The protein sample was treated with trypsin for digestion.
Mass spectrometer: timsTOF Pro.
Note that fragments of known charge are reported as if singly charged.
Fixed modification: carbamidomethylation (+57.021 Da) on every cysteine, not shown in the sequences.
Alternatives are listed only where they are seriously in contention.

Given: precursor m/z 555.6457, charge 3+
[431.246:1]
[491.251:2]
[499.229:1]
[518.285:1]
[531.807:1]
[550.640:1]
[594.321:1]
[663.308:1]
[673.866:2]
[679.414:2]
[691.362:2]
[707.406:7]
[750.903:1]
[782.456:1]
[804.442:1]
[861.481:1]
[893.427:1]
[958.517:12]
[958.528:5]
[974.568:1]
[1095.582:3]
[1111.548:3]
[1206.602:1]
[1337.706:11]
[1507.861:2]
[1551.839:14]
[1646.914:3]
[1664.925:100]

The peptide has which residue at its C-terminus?
Lysine, symbol K.

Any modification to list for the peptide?
Yes. Modification entry: hydroxyisobutyrylation on K2.

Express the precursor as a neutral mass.
Using (m/z − 1.00728) × 3, the mass is 1663.915 Da.

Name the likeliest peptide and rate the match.
IK(+86.04)IEHPGLSIGDTAK
Certainty: good

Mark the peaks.
precursor 1664.925, y14 1551.839, y10 958.517, y13 1337.706, b5 707.406, y11 1095.582, b12^2 673.866, a5 679.414, y5 491.251, y7 691.362, b7 861.481, int K(+86.04)IEH 594.321, b14-18^2 750.903, b8 974.568, y8 804.442, b7^2 431.246, y12-18 1206.602

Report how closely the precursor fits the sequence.
The deviation from the calculated m/z of 555.6454 is +0.5 ppm.